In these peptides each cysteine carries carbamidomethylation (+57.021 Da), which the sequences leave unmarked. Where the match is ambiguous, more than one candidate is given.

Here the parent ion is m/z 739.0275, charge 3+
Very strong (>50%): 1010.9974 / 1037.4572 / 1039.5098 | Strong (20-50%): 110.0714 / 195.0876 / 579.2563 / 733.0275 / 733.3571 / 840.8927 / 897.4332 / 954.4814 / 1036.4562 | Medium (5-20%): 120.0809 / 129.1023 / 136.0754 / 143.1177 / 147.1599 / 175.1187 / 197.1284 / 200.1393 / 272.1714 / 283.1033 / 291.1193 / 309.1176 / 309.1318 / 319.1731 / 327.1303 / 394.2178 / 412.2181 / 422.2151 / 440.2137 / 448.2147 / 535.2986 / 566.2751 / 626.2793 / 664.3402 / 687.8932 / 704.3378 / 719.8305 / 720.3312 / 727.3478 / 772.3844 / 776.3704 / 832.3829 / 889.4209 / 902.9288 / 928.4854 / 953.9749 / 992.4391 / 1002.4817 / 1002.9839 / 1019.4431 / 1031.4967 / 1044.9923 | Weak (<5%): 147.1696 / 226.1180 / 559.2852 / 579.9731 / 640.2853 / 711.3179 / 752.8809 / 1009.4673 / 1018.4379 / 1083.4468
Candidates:
1) HGNILEIAQRENEATCFGR | confident, 99%
Mods: only the fixed ones
Precursor error: +0.3 ppm
Observed mass: 2214.061 Da
Identified fragments: 110.0714 -> imm. H, 120.0809 -> imm. F, 175.1187 -> y1+, 195.0876 -> b2+, 291.1193 -> b3-H2O+, 309.1318 -> b3+, 394.2178 -> a4+, 422.2151 -> b4+, 535.2986 -> b5+, 640.2853 -> y5+, 664.3402 -> b6+, 711.3179 -> y6+, 719.8305 -> y12++, 720.3312 -> y12++ M+1, 733.0275 -> prec-H2O+++, 733.3571 -> prec-NH3+++, 752.8809 -> b13++, 776.3704 -> y13++, 832.3829 -> y14-NH3++, 840.8927 -> y14++, 897.4332 -> y15++, 953.9749 -> y16++, 954.4814 -> y16++ M+1, 1002.4817 -> y17-NH3++, 1002.9839 -> y17-NH3++ M+1, 1010.9974 -> y17++, 1039.5098 -> y18++, 1083.4468 -> y9+

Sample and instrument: Digestion was done with trypsin. The measurements were made on Orbitrap Fusion Lumos.